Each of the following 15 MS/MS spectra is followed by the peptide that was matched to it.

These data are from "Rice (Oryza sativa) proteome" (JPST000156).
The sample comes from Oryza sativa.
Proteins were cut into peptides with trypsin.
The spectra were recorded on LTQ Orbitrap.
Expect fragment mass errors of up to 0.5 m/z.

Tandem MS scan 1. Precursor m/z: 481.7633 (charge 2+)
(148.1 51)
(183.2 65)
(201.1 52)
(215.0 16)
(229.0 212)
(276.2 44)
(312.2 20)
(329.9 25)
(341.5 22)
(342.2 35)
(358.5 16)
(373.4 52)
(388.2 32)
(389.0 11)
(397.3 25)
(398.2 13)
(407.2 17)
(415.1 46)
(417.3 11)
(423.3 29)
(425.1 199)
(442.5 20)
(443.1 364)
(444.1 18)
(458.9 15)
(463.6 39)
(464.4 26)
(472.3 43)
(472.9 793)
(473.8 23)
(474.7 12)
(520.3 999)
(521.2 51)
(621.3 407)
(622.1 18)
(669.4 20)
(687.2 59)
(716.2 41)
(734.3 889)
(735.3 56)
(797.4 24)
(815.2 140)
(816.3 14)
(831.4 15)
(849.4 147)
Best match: IDLTPFKE
Confidence in the match: high, 99%
Annotation:
| m/z | ion |
|---|---|
| 520.3 | y4 |
| 734.3 | y6 |
| 472.9 | precursor-H2O^2 |
| 621.3 | y5 |
| 443.1 | b4 |
| 229.0 | b2 |
| 425.1 | b4-H2O or y7^2 |
| 849.4 | y7 |
| 815.2 | b7 |
| 687.2 | b6 |
| 735.3 | y6+i |
| 201.1 | a2 |
| 521.2 | y4+i |
| 148.1 | y1 |
| 276.2 | y2 |
| 342.2 | b3 |
| 423.3 | y3 |
| 797.4 | b7-H2O |
| 669.4 | b6-H2O |
| 444.1 | b4+i |
| 622.1 | y5+i |
| 816.3 | b7+i |

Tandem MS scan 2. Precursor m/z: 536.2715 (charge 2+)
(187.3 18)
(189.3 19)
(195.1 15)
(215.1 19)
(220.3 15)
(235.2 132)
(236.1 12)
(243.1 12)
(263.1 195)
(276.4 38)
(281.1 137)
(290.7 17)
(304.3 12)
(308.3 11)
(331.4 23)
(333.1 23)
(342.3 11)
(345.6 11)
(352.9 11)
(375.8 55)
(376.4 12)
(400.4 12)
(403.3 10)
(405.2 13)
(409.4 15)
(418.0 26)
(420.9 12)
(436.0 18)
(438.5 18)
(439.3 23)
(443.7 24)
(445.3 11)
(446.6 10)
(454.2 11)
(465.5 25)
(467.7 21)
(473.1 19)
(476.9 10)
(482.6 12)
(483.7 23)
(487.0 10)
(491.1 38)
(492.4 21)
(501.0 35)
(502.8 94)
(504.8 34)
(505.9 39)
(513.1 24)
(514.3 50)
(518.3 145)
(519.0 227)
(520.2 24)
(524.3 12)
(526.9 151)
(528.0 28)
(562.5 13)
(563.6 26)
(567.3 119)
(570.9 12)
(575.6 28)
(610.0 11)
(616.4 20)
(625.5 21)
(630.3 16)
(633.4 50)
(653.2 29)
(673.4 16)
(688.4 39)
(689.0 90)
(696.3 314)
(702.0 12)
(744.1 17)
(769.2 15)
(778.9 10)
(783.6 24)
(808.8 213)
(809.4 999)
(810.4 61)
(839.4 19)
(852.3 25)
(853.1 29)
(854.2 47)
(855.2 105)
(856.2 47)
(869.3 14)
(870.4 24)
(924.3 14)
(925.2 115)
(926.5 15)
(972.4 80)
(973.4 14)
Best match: VYIEQYEK
Confidence in the match: high, 99%
Annotation:
| m/z | ion |
|---|---|
| 809.4 | y6 |
| 696.3 | y5 |
| 263.1 | b2 |
| 235.2 | a2 |
| 567.3 | y4 |
| 925.2 | b7 |
| 972.4 | y7 |
| 810.4 | y6+i |
| 633.4 | b5 |
| 439.3 | y3 |
| 973.4 | y7+i |

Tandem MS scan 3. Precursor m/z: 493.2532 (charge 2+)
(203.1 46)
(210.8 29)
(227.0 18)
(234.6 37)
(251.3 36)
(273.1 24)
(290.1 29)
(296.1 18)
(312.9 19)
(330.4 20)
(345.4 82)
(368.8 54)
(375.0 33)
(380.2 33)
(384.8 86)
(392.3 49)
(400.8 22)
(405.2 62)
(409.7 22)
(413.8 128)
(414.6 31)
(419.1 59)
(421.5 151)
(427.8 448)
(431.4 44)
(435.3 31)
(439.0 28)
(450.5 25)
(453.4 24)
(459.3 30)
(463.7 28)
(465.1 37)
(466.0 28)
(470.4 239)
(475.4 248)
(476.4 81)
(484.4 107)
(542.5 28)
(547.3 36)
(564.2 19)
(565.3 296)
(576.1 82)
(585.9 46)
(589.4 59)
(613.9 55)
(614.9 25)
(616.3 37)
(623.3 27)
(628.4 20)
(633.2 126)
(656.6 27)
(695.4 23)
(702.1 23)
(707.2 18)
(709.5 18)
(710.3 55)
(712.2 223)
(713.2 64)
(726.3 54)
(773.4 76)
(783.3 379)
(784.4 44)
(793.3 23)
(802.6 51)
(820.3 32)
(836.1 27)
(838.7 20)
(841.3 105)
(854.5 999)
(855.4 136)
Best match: GSKEYFAAI
Confidence in the match: high, 99%
Annotation:
| m/z | ion |
|---|---|
| 854.5 | b8 |
| 427.8 | b8^2 |
| 783.3 | b7 |
| 565.3 | b5 |
| 712.2 | b6 |
| 421.5 | y7^2 or y4 |
| 855.4 | b8+i |
| 484.4 | precursor-H2O^2 |
| 841.3 | y7 |
| 203.1 | y2 |
| 784.4 | b7+i |
| 273.1 | b3 |

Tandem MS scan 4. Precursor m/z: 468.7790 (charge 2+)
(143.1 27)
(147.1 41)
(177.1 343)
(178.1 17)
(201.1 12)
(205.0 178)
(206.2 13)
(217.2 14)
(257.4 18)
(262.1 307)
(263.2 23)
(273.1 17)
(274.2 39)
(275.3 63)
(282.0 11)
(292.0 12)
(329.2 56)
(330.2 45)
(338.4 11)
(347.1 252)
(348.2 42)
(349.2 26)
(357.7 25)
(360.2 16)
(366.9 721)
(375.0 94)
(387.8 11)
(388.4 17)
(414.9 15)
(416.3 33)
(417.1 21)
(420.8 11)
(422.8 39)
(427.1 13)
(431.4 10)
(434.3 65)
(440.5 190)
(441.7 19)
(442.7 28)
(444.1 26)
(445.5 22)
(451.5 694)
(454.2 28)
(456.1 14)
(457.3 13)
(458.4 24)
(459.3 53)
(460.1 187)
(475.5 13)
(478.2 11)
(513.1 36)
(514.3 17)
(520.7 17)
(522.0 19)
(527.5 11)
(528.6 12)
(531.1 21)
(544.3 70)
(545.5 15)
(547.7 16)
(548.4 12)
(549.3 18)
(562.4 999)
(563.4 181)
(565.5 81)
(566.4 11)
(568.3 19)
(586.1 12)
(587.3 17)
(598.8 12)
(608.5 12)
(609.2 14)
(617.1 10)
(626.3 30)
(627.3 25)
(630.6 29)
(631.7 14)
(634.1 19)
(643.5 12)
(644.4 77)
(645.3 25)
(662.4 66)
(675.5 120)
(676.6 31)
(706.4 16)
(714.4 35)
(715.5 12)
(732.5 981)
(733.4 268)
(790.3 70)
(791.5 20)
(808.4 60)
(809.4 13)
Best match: GFGISSLKK
Confidence in the match: high, 99%
Annotation:
| m/z | ion |
|---|---|
| 562.4 | y5 |
| 732.5 | y7 |
| 366.9 | y7^2 |
| 177.1 | a2 |
| 262.1 | b3 |
| 733.4 | y7+i |
| 347.1 | a4 |
| 440.5 | y8^2 |
| 563.4 | y5+i |
| 205.0 | b2 |
| 675.5 | y6 |
| 375.0 | b4 |
| 644.4 | b7-H2O |
| 544.3 | y5-H2O |
| 790.3 | b8 |
| 662.4 | b7 |
| 275.3 | y2 |
| 147.1 | y1 |
| 714.4 | y7-H2O |
| 676.6 | y6+i |
| 444.1 | b5-H2O |
| 645.3 | b7-H2O+i |
| 791.5 | b8+i |
| 545.5 | y5-H2O+i |
| 715.5 | y7-H2O+i |

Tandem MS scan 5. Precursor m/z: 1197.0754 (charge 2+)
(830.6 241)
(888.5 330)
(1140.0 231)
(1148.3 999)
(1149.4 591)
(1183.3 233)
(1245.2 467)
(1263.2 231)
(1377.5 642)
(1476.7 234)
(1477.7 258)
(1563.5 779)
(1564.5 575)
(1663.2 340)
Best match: GVDSVIC[Carbamidomethyl]VSVNDPYALNGWAEK
Confidence in the match: fairly high, 90%
Annotation:
| m/z | ion |
|---|---|
| 1148.3 | y10 |
| 1563.5 | y14 |
| 1377.5 | y12 |
| 1149.4 | y10+i |
| 1564.5 | y14+i |
| 1245.2 | b12 |
| 888.5 | y8 |
| 1477.7 | a14 |
| 830.6 | b8 |
| 1476.7 | y13 |
| 1263.2 | y11 |

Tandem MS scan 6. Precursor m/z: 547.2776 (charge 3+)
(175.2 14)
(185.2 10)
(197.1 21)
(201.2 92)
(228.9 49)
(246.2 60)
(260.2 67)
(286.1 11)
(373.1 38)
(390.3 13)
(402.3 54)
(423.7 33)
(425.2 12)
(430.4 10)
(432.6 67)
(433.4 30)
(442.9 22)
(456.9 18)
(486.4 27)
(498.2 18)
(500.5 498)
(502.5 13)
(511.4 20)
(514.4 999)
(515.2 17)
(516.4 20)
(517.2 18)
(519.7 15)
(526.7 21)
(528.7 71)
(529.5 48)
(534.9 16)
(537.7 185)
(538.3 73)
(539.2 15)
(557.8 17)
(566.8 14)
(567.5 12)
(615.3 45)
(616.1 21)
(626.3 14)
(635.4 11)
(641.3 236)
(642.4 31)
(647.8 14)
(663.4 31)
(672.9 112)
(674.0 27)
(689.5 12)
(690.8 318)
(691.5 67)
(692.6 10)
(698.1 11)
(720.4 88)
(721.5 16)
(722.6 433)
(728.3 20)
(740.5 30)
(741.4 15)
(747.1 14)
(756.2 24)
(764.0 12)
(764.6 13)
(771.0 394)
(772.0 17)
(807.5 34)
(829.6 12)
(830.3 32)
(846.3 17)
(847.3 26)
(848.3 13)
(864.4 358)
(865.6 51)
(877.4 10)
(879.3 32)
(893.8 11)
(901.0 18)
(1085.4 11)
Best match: VPVDDDDRPLEEIK
Confidence in the match: high, 99%
Annotation:
| m/z | ion |
|---|---|
| 514.4 | y13^3 |
| 500.5 | y8^2 |
| 722.6 | y12^2 |
| 771.0 | y13^2 |
| 690.8 | b12^2 |
| 641.3 | b6 |
| 672.9 | y11^2 |
| 260.2 | y2 |
| 615.3 | y10^2 |
| 642.4 | b6+i |
| 756.2 | b7 |
| 197.1 | b2 |

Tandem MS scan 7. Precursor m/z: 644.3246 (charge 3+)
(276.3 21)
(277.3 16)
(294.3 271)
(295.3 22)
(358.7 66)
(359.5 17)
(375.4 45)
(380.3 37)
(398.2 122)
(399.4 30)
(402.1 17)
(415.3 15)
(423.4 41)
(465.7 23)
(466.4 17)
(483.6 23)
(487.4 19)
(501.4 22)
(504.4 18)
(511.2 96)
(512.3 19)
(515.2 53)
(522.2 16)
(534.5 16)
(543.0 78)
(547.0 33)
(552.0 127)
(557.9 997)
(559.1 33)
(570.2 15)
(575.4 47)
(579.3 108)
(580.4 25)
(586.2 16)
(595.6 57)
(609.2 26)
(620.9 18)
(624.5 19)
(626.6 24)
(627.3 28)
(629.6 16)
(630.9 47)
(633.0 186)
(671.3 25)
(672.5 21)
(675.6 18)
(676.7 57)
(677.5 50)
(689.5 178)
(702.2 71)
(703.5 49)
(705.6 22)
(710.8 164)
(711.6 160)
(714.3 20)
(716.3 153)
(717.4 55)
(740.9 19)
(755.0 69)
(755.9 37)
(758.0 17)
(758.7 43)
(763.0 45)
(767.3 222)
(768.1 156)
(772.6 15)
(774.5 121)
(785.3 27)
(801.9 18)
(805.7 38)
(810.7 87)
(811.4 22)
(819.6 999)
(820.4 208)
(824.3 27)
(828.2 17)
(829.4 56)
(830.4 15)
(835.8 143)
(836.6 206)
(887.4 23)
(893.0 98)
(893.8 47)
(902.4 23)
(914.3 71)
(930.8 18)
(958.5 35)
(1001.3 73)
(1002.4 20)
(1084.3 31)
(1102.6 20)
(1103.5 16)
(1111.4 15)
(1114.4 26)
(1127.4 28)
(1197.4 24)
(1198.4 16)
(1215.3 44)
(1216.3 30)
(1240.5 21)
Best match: FLHIC[Carbamidomethyl]SNETIHGVEFK
Confidence in the match: high, 99%
Annotation:
| m/z | ion |
|---|---|
| 819.6 | b14^2 |
| 557.9 | y14^3 |
| 294.3 | y2 |
| 767.3 | y13^2 |
| 710.8 | y12^2 |
| 716.3 | y6 |
| 835.8 | y14^2 |
| 552.0 | b9^2 |
| 398.2 | b3 |
| 579.3 | y5 |
| 893.0 | b15^2 |
| 511.2 | b4 |
| 1001.3 | b8 |
| 755.0 | b13^2 |
| 676.7 | b11^2 |
| 829.4 | y7 |
| 717.4 | y6+i |
| 630.9 | y11^2 |
| 399.4 | b3+i |
| 580.4 | y5+i |
| 671.3 | b5 |
| 465.7 | y8^2 |
| 811.4 | y7-H2O |
| 1002.4 | b8+i |
| 512.3 | b4+i |
| 830.4 | y7+i |

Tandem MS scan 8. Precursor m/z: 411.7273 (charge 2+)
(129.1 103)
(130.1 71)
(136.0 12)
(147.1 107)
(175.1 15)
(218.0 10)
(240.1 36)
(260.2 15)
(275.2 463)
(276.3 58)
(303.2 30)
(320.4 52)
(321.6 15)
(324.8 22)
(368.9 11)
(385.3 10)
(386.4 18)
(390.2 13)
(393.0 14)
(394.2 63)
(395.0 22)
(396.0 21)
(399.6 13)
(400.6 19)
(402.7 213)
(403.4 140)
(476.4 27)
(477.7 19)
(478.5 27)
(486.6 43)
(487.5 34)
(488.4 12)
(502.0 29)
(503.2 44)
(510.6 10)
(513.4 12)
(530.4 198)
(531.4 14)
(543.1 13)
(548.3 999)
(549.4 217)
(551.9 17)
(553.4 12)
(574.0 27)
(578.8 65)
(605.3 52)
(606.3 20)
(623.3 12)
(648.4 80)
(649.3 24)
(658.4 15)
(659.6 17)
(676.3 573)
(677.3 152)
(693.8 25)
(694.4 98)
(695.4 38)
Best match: YRLDGAK
Confidence in the match: high, 99%
Annotation:
| m/z | ion |
|---|---|
| 548.3 | b4 |
| 676.3 | b6 |
| 275.2 | y3 |
| 549.4 | b4+i |
| 402.7 | precursor-H2O^2 |
| 530.4 | b4-H2O |
| 677.3 | b6+i |
| 147.1 | y1 |
| 129.1 | y1-H2O |
| 648.4 | a6 |
| 605.3 | b5 |
| 503.2 | y5 |
| 303.2 | b2-NH3 |
| 606.3 | b5+i |

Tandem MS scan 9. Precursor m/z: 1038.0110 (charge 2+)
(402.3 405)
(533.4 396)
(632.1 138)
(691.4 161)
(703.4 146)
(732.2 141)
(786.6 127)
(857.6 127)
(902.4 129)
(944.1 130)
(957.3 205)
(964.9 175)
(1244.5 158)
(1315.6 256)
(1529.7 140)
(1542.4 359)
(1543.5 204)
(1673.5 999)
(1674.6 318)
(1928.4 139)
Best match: AFVDLVDASGYAYAVMPSAK
Confidence in the match: fairly high, 90%
Annotation:
| m/z | ion |
|---|---|
| 1673.5 | b16 |
| 402.3 | y4 |
| 533.4 | y5 |
| 1542.4 | b15 |
| 1674.6 | b16+i |
| 1315.6 | y13 |
| 957.3 | b10-H2O |
| 1543.5 | b15+i |
| 1244.5 | y12 |
| 703.4 | y7 |
| 732.2 | a7 |
| 1529.7 | y15 |
| 632.1 | y6 |

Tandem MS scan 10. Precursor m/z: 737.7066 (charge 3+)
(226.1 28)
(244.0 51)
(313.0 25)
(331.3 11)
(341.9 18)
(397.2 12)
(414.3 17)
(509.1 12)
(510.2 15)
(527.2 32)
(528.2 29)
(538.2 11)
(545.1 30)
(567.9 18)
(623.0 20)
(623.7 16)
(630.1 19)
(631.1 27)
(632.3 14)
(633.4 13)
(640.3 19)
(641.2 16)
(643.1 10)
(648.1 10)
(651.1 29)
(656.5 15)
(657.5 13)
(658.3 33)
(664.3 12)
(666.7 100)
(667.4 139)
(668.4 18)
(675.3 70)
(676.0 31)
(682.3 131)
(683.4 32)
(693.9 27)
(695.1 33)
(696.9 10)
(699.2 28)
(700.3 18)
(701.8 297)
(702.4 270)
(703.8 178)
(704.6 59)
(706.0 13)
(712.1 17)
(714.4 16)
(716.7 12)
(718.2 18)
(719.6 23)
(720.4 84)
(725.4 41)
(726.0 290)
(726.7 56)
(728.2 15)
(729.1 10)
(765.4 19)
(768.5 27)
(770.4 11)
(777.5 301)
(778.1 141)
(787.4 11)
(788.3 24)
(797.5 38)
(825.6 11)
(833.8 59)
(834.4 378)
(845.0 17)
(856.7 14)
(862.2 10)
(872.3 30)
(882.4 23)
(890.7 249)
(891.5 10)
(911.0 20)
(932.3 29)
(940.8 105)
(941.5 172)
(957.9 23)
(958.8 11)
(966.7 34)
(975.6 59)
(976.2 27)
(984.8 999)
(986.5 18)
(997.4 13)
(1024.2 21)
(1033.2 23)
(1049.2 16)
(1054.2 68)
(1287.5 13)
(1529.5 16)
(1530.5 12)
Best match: NESTLIFGSQHSLDPHTTVK
Confidence in the match: high, 99%
Annotation:
| m/z | ion |
|---|---|
| 984.8 | y18^2 |
| 834.4 | y15^2 |
| 777.5 | y14^2 |
| 890.7 | y16^2 |
| 703.8 | y13^2 |
| 682.3 | y6 |
| 940.8 | y17^2 |
| 666.7 | y12-NH3^2 or y12-H2O^2 |
| 675.3 | y12^2 |
| 244.0 | b2 |
| 797.5 | y7 |
| 658.3 | b6 |
| 527.2 | b5-H2O |
| 683.4 | y6+i |
| 545.1 | b5 |
| 226.1 | b2-H2O |
| 768.5 | y14-H2O^2 |
| 313.0 | b3-H2O |
| 788.3 | b7-NH3 |
| 882.4 | b16^2 |
| 1033.2 | b19^2 |
| 1024.2 | b19-H2O^2 |

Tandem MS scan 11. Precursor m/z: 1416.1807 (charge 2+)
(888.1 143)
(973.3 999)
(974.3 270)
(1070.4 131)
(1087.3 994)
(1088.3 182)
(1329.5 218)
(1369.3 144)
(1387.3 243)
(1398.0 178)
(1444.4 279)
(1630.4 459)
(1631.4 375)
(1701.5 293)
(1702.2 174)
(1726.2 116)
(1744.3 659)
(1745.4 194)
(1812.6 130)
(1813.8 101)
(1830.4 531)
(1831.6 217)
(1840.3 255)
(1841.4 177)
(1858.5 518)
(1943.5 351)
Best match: LADAMVTWIEAWDELNPSTAAVENGK
Confidence in the match: fairly high, 90%
Annotation:
| m/z | ion |
|---|---|
| 973.3 | y10 |
| 1087.3 | y11 |
| 1830.4 | y17 |
| 1858.5 | b16 |
| 1630.4 | y15 |
| 1943.5 | y18 |
| 1701.5 | y16 |
| 1444.4 | y14 |
| 974.3 | y10+i |
| 1387.3 | b12 |
| 1329.5 | y13 |
| 1831.6 | y17+i |
| 1088.3 | y11+i |
| 1369.3 | b12-H2O |
| 888.1 | b8 |
| 1812.6 | y17-H2O |
| 1813.8 | y17-H2O+i |

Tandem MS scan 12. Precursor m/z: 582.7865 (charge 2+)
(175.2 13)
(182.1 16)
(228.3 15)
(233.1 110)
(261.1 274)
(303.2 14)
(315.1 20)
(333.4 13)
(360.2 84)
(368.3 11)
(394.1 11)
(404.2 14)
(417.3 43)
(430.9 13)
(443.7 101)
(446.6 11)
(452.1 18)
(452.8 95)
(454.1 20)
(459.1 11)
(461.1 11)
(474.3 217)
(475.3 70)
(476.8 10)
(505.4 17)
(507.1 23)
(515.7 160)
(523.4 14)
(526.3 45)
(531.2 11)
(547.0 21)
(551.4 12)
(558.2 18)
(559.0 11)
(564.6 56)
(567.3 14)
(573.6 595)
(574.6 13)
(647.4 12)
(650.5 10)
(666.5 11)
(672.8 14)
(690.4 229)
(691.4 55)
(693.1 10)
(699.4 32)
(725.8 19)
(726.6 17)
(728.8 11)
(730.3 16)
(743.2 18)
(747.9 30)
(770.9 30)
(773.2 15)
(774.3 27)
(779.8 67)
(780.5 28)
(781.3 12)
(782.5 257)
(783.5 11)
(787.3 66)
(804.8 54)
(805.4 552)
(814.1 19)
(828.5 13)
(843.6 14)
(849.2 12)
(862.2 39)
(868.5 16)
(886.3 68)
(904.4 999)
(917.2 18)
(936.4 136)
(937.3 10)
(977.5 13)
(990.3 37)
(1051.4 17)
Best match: LFVDTDGGGGAR
Confidence in the match: high, 99%
Annotation:
| m/z | ion |
|---|---|
| 904.4 | y10 |
| 573.6 | precursor-H2O^2 |
| 805.4 | y9 or b8 |
| 261.1 | b2 |
| 690.4 | y8 |
| 474.3 | y6 |
| 233.1 | a2 |
| 443.7 | y10-H2O^2 |
| 452.8 | y10^2 |
| 360.2 | y4 or b3 |
| 886.3 | y10-H2O |
| 526.3 | y11^2 |
| 417.3 | y5 |
| 862.2 | b9 |
| 990.3 | b11 |

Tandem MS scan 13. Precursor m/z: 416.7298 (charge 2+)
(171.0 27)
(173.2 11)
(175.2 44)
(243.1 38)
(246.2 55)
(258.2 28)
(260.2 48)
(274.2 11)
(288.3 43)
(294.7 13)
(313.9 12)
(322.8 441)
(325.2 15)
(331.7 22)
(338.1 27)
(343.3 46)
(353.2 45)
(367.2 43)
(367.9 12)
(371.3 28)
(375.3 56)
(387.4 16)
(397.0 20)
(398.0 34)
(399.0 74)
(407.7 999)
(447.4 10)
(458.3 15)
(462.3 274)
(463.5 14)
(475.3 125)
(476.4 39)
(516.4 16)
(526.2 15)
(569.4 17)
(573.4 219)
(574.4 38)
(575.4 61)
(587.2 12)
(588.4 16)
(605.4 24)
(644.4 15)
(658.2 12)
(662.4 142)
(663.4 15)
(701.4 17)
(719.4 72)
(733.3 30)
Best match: LGSLSEAR
Confidence in the match: high, 99%
Annotation:
| m/z | ion |
|---|---|
| 407.7 | precursor-H2O^2 |
| 322.8 | y6-H2O^2 |
| 462.3 | y4 |
| 662.4 | y6 |
| 719.4 | y7 |
| 575.4 | y5 |
| 375.3 | y3 |
| 246.2 | y2 |
| 343.3 | a4 |
| 353.2 | b4-H2O |
| 175.2 | y1 |
| 288.3 | y5^2 |
| 258.2 | b3 |
| 371.3 | b4 |
| 171.0 | b2 |
| 331.7 | y6^2 |
| 663.4 | y6+i |
| 463.5 | y4+i |

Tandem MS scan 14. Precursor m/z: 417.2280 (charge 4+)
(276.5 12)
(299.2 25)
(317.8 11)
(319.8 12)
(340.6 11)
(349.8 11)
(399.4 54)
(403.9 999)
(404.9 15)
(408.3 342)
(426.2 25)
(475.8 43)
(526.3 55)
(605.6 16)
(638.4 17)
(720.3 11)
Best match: EKVNGSTVNVGIHPSK
Confidence in the match: fairly high, 90%
Annotation:
| m/z | ion |
|---|---|
| 408.3 | b8^2 |
| 526.3 | y10^2 |
| 475.8 | y9^2 |
| 426.2 | y8^2 |

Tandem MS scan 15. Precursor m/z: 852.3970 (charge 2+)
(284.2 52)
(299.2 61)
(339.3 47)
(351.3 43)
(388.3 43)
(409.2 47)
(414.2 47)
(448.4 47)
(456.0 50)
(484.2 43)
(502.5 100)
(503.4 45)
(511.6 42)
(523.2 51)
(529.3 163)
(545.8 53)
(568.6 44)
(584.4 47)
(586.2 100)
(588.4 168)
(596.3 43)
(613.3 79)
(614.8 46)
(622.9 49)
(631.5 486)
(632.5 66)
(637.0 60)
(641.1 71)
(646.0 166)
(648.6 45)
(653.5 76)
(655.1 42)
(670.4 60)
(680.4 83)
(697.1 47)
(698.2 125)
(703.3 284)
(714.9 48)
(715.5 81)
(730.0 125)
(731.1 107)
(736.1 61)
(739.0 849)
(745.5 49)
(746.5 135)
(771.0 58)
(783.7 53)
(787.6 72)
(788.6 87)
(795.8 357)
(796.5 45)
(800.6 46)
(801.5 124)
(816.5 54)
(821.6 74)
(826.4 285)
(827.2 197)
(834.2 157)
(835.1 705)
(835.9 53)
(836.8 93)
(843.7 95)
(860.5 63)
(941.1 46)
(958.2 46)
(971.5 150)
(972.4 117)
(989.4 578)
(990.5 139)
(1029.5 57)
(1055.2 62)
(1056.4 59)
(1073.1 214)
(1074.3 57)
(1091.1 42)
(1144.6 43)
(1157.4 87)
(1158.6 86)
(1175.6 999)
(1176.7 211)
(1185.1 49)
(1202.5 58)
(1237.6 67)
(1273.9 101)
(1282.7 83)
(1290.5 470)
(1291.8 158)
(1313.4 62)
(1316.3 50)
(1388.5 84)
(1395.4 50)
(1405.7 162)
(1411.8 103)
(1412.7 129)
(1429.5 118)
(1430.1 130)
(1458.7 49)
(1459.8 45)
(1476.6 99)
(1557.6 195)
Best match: LNADDWENDENLKK
Confidence in the match: high, 99%
Annotation:
| m/z | ion |
|---|---|
| 1175.6 | y9 |
| 739.0 | y12^2 |
| 989.4 | y8 |
| 631.5 | y5 |
| 1290.5 | y10 |
| 795.8 | y13^2 |
| 826.4 | b7-H2O |
| 703.3 | y11^2 |
| 1176.7 | y9+i |
| 827.2 | b7-H2O+i |
| 1557.6 | b13 |
| 588.4 | y9^2 |
| 646.0 | y10^2 |
| 529.3 | b5 |
| 1405.7 | y11 |
| 971.5 | y8-H2O |
| 990.5 | y8+i |
| 746.5 | y6 |
| 1412.7 | b12-NH3 |
| 698.2 | b6-NH3 |
| 730.0 | y12-H2O^2 |
| 1429.5 | b12 |
| 972.4 | y8-H2O+i |
| 502.5 | y4 |
| 1476.6 | y12 |
| 843.7 | precursor-H2O^2 |
| 715.5 | b6 |
| 613.3 | y5-H2O |
| 632.5 | y5+i |
| 860.5 | y7 |
| 299.2 | b3 |
| 1202.5 | b10 |
| 1458.7 | y12-H2O |
| 414.2 | b4 |
| 1459.8 | y12-H2O+i |
| 503.4 | y4+i |
| 388.3 | y3 |